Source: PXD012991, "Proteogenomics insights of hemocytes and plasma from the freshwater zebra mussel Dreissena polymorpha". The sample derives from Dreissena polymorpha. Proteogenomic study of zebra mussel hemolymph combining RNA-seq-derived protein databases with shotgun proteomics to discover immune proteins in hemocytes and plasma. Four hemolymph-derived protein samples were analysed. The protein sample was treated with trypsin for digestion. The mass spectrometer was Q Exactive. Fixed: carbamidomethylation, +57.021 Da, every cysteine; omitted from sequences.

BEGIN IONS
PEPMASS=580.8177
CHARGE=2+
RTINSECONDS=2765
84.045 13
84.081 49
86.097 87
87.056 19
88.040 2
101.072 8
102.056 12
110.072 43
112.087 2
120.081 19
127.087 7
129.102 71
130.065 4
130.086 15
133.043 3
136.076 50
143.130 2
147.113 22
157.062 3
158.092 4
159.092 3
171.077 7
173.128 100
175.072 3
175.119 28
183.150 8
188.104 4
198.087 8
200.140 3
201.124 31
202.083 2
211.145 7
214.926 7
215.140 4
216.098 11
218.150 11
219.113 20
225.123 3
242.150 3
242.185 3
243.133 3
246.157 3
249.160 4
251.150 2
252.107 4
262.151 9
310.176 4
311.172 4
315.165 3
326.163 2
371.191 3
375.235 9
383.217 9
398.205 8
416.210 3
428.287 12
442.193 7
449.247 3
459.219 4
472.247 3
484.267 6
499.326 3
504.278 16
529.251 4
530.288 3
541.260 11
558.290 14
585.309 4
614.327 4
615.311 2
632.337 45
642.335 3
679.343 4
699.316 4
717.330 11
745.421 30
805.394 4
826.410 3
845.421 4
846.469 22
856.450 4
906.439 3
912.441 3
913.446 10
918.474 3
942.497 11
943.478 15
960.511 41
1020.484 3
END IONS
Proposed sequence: SLNTLQELSR
How sure: toss-up, 50%
Runners-up: SLNTLQEISR [toss-up, 50%]
Precursor neutral mass: 1159.621 Da
Fragment assignments (top candidate): 84.045 imm. E-H2O; 86.097 imm. L/I; 87.056 imm. N; 101.072 imm. Q; 102.056 imm. E; 112.087 imm. R-NH3; 158.092 y1-NH3; 173.128 a2; 175.119 y1; 188.104 int NT-CO; 198.087 int NT-H2O; 201.124 b2; 215.140 int TL; 216.098 int NT; 225.123 int EL-H2O; 242.150 int LQ; 243.133 int EL; 262.151 y2; 315.165 b3; 371.191 int LQE; 375.235 y3; 398.205 b4-H2O; 416.210 b4; 472.247 y8-NH3²⁺; 504.278 y4; 614.327 y5-H2O; 615.311 y5-NH3; 632.337 y5; 745.421 y6; 846.469 y7; 942.497 y8-H2O; 943.478 y8-NH3; 960.511 y8